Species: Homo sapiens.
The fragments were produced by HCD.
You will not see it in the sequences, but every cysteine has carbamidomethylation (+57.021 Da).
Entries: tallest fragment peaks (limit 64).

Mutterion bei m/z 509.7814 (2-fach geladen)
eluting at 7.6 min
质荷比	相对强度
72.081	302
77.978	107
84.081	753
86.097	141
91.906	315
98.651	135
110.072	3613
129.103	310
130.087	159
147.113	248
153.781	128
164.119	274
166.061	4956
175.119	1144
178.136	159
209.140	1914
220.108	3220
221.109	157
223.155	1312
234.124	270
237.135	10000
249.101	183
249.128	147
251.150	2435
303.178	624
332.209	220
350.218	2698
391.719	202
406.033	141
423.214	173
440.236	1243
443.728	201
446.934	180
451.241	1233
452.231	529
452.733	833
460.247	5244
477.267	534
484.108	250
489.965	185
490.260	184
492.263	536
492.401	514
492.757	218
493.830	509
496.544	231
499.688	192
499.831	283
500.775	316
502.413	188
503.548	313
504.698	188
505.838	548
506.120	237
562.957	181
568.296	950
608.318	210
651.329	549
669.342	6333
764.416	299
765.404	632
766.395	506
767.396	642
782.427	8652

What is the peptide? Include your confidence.
VHLTQHQR
Match probability: 0.99
Could also be: nothing close

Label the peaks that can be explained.
175.12,y1
303.18,y2
440.24,y3
568.30,y4
669.34,y5
782.43,y6
391.72,y6^2+
460.25,y7^2+
237.14,b2
350.22,b3
423.21,y3-17
651.33,y5-18
764.42,y6-18
765.40,y6-17
451.24,y7-18^2+
332.21,b3-18
209.14,a2
500.78,precursor-18^2+
223.16,HL-28 internal
251.15,HL internal
72.08,imm(V)
86.10,imm(L/I)
110.07,imm(H)

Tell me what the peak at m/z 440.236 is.
At m/z 440.236: y3, corresponding to the last 3 residues (HQR), charge 1+.

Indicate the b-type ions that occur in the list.
b2 and b3.